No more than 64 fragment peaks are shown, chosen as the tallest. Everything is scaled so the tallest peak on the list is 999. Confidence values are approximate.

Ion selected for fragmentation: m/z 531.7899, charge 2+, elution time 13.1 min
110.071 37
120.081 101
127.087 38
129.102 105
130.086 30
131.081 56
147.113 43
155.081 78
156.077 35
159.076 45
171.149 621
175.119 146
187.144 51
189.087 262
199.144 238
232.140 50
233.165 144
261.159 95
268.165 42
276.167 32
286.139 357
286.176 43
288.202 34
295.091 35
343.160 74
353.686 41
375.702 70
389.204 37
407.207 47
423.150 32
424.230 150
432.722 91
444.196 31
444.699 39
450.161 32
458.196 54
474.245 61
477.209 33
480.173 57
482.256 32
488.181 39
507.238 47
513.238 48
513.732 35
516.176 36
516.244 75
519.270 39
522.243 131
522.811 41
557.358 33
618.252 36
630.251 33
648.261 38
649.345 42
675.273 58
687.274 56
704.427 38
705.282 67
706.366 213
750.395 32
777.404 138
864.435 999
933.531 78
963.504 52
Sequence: VVSAGK(gg)MTR
Confidence: 99%
PTMs: a diglycine remnant of ubiquitin on K6
Mass error: +0.1 ppm
Matched intensity: 49%
Bonds covered: 8 of 8
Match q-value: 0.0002
Source protein: 40s ribosomal protein s11 (A0A0F7SWC9)
Protein positions: 175-183
Organism: Phaffia rhodozyma
Measured neutral mass: 1061.565 Da
Annotation:
131.081  int(SA-CO)
159.076  int(SA)
171.149  a2
175.119  y1
199.144  b2
268.165  b3-H2O
276.167  y2
286.176  b3
353.686  y5++
389.204  y6++
407.207  y3
432.722  y7++
482.256  y8++
649.345  y4
706.366  y5
777.404  y6
864.435  y7
963.504  y8

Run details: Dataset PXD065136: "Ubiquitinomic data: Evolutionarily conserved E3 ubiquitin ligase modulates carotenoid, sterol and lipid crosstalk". Sample species: Phaffia rhodozyma. Conditions of this sample: strain: CBS 6938; genotype: wild type; material: cells; time: 12 h culture; extract: K-ε-GG ubiquitin remnant peptide enrichment. For digestion, trypsin was used. Fragmentation was carried out by HCD, with Q Exactive HF-X as the instrument.